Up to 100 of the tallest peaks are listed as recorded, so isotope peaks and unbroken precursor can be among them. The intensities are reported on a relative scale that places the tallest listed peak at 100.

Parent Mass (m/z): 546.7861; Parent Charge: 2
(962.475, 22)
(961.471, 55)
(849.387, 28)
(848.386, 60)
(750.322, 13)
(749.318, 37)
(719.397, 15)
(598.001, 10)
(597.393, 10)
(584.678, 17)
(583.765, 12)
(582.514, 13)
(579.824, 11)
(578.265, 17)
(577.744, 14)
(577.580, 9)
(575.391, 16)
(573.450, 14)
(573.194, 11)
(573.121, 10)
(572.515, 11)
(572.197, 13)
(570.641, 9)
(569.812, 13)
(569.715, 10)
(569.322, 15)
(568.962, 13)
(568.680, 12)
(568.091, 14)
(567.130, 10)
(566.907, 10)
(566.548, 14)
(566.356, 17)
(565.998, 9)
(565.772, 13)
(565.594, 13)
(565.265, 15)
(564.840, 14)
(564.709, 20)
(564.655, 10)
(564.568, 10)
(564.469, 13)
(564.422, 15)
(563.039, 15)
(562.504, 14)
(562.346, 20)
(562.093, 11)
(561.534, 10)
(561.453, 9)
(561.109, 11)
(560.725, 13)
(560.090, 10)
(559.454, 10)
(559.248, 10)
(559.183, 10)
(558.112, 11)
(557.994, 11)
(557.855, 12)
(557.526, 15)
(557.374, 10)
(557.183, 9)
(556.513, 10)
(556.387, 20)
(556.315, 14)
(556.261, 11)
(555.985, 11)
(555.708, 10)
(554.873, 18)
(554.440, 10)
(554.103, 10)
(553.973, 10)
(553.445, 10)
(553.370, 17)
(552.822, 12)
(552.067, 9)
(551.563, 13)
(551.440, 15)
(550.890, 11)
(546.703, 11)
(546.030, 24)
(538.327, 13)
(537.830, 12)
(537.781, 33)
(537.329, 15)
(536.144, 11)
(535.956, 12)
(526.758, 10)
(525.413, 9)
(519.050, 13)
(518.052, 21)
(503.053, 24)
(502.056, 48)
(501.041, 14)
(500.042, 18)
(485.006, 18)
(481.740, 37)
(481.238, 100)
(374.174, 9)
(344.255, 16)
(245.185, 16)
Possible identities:
  MELPDYVLL: high, 85%
  something unlisted: very low, 15%
Formula: C51H81N9O15S
Matched intensity: 19%
Bond coverage: 4 of 8
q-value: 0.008
Order taken from the database: M1-L3, P4-Y6
Fragment ions: [(245.185, "y2"), (344.255, "y3"), (719.397, "y6"), (374.174, "b3"), (749.318, "b6"), (848.386, "b7"), (961.471, "b8"), (537.781, "prec-H2O++"), (750.322, "b6 13C"), (849.387, "b7 13C"), (962.475, "b8 13C")]

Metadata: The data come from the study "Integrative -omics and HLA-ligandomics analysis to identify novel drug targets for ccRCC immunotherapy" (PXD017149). Organism: Homo sapiens. HLA ligandomics of clear cell renal cell carcinoma tumors, paired non-tumor kidney tissue and benign tissues was used to find tumor-exclusive HLA-presented peptides. These were intersected with ccRCC-enriched pathway genes from transcriptomics to propose immunotherapy targets. These are peptides measured without any protease digest. Setup: LTQ Orbitrap, CID.